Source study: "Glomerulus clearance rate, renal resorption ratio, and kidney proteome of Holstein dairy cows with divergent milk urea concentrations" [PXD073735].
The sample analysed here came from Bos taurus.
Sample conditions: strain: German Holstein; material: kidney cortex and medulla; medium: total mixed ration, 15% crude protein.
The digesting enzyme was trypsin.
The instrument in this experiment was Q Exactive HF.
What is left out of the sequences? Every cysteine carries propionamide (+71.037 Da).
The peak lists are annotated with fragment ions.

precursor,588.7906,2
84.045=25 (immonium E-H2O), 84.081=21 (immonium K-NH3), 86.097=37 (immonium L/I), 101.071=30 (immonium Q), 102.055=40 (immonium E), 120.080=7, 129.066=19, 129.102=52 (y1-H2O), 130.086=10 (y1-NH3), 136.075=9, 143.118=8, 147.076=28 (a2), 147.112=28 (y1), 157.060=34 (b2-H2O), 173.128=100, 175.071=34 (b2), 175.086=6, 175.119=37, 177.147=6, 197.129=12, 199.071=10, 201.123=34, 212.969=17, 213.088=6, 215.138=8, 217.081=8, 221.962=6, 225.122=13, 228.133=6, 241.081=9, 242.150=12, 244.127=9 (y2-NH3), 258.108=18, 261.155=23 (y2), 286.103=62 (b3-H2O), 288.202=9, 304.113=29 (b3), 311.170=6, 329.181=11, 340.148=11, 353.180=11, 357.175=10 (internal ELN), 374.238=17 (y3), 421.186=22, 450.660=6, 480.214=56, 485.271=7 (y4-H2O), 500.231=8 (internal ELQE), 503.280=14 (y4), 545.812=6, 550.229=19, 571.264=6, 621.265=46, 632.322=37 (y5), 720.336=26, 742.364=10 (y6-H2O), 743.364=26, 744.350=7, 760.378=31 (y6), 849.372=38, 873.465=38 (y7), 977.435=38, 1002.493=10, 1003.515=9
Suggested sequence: SSELQEELNK (0.99)
Calculated mass: 1175.5670 Da
Bond coverage: 8 of 9
Source protein: Thyroid hormone receptor interactor 11 (TRIP11, A0A3Q1MQ84)
Residues: 823-832
Species: Bos taurus
Precursor neutral mass: 1175.567 Da
Stretches of unproven order: none
Probable second peptide in the scan: TVQEVAEMDR (2+), giving y1 175.119, b2 201.123, b3 329.181, y3 421.186, y4 550.229, y5 621.265, y6 720.336, y7 849.372, y8 977.435